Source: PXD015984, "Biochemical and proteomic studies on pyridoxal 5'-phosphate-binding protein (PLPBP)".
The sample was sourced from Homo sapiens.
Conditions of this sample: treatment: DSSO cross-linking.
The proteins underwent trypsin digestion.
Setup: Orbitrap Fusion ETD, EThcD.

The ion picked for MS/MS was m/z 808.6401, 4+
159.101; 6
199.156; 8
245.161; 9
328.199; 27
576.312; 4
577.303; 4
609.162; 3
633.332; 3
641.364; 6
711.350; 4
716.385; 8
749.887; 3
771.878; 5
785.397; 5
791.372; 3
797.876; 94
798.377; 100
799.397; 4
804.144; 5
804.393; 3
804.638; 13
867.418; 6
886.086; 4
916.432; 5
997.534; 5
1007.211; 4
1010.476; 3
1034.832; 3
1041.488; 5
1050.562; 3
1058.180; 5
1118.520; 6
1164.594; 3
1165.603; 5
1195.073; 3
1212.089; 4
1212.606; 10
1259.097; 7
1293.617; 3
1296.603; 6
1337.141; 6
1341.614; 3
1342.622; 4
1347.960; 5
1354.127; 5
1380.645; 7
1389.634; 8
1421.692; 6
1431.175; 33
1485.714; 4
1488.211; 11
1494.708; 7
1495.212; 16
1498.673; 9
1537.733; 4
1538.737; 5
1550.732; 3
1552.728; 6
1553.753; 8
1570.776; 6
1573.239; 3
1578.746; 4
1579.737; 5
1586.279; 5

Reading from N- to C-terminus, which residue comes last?
Arginine, written R.

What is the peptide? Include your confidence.
LNIPADQVELSM[Oxidation]GMSADFQHAVEVGSTNVR
Confidence: 0.90
Could also be: LNIPADQVELSMGM[Oxidation]SADFQHAVEVGSTNVR, probability 0.10
Positional isomers that this scan does not fully resolve.

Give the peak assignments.
* 576.312 = y5
* 633.332 = y6
* 159.101 = z1
* 716.385 = z7
* 771.878 = z14^2
* 916.432 = z17^2
* 1118.520 = z21^2
* 1296.603 = z24^2
* 1354.127 = z25^2
* 1389.634 = z26^2
* 1494.708 = z28^2
* 1034.832 = z29^3
* 245.161 = c2
* 641.364 = c6
* 997.534 = c9
* 1259.097 = c23^2
* 1337.141 = c25^2
* 1380.645 = c26^2
* 1431.175 = c27^2
* 1488.211 = c28^2
* 1537.733 = c29^2
* 1550.732 = y29-H2O^2
* 804.144 = parent-H2O^4
* 804.393 = parent-NH3^4
* 1495.212 = z28^2 isotope

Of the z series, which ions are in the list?
z1, z7, z14, z17, z21, z24, z25, z26, z28 and z29.